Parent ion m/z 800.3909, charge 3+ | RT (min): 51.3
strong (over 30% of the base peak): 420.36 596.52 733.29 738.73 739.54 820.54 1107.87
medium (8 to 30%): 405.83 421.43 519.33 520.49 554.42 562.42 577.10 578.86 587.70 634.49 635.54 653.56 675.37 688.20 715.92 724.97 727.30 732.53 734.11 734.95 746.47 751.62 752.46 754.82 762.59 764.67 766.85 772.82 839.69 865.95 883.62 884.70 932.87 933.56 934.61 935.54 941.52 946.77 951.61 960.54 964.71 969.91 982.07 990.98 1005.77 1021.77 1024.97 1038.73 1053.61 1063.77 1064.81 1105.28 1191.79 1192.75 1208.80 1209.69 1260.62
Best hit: GEPNRVGQLSGIQENGEDVSSAR
Probability correct: 0.99
Elemental formula: C96H159N33O39 | Monoisotopic mass: 2398.1473 Da | Observed mass: 2398.151 Da | Termini: one end was not made by the enzyme | Stretches of unproven order: G1-E2, P3-R5, G7-L9, G11-I12, Q13-E14, G16-E17, S20-R23
Labelled peaks:
y_4+	420.36
y_4+ iso1	421.43
y_5+	519.33
b_5+	554.42
y_11++	596.52
y_6+	634.49
b_6+	653.56
b_14++	733.29
y_21+++	738.73
y_7-NH3+	746.47
y_8+	820.54
b_17++	883.62
b_9+	951.61
b_10+	1038.73
y_11+ or b_12-NH3+	1191.79
b_12+	1208.80
b_12+ iso1	1209.69

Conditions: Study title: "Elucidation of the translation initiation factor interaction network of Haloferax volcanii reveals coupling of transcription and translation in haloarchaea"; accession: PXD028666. Organism of origin: Haloferax volcanii. Conditions of this sample: material: cytoplasmic extract, nickel affinity eluate; extract: His6-tag co-affinity isolation, tryptic digest. For digestion, trypsin was used. Fragmentation was carried out by CID, with LTQ Orbitrap Velos as the instrument. Fragments were measured at unit resolution, so match them within 0.5 m/z.